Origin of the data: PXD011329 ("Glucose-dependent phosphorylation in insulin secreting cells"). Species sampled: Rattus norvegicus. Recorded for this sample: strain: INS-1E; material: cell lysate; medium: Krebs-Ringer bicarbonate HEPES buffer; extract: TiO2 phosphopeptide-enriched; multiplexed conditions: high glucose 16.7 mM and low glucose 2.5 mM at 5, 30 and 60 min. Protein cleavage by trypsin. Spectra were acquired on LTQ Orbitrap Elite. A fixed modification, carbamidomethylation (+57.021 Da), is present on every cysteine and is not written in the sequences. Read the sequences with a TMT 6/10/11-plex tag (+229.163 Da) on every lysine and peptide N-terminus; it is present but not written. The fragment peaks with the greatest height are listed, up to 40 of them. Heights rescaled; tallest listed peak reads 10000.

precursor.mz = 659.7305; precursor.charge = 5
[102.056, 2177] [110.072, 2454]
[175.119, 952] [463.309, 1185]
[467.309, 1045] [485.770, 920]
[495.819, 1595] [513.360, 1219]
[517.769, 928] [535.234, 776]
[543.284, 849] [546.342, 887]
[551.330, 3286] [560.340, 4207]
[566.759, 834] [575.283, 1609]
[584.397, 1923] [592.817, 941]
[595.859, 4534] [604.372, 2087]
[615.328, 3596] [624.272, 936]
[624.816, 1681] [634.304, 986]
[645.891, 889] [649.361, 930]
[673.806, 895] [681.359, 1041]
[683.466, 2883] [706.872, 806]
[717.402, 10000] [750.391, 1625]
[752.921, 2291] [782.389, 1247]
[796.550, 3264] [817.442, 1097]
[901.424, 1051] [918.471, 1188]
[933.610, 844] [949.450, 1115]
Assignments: 175.119 y1; 615.328 y5; 566.759 y9(2+); 624.272 y10(2+); 673.806 y11(2+); 513.360 b3; 584.397 b4; 683.466 b5; 796.550 b6; 933.610 b7; 467.309 b7(2+); 495.819 b8(2+); 560.340 b9(2+); 595.859 b10(2+); 717.402 b12(2+); 752.921 b13(2+); 817.442 b14(2+); 918.471 b16(2+); 517.769 y9-98(2+); 575.283 y10-98(2+); 624.816 y11-98(2+); 681.359 y12-98(2+); 782.389 y14-98(2+); 551.330 b9-18(2+); 102.056 imm. E; 110.072 imm. H
Peptide matches: {"LGIAVIHGEAQDAESDLVDGRHS(ph)PPM(ox)VR": "confident"}
Modified residues: phosphorylation on S23 and oxidation on M26; Explained intensity: 79%; Bonds covered: 17 of 27; Protein match: Phosphoribosyl pyrophosphate synthase-associated protein 2 (Prpsap2, O08618); Position in protein: 205-232; Protein's organism: Rattus norvegicus; Observed mass: 3293.616 Da